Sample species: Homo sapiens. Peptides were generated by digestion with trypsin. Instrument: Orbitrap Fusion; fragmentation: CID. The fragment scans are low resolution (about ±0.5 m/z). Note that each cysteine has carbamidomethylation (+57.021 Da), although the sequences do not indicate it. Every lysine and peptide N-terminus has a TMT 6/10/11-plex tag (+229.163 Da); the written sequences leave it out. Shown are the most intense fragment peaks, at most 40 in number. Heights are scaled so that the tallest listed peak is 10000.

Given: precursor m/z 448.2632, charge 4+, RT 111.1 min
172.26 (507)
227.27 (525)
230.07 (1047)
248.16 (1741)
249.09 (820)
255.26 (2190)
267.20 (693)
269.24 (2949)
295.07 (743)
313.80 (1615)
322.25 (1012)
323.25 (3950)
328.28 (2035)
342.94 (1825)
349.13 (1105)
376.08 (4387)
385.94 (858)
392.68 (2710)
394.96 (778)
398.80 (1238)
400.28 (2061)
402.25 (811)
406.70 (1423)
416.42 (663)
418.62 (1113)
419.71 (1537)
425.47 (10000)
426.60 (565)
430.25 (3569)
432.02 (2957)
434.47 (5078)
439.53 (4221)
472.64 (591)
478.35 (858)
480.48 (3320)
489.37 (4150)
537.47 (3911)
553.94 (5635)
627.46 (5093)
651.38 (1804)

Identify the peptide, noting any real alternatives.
{"IGHFFFWHLK": "firm"}

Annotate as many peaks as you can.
[(553.94, "y6^2+"), (627.46, "y7^2+"), (376.08, "y1"), (489.37, "y2"), (537.47, "b3"), (480.48, "y5^2+"), (269.24, "b3^2+"), (400.28, "b2"), (342.94, "b4^2+"), (651.38, "b8^2+"), (313.80, "y3^2+"), (416.42, "b5^2+"), (172.26, "b1^2+")]

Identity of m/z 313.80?
m/z 313.80 is y3^2+: the last 3 residues (HLK), charge 2+.

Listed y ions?
y1, y2, y3, y5, y6 and y7.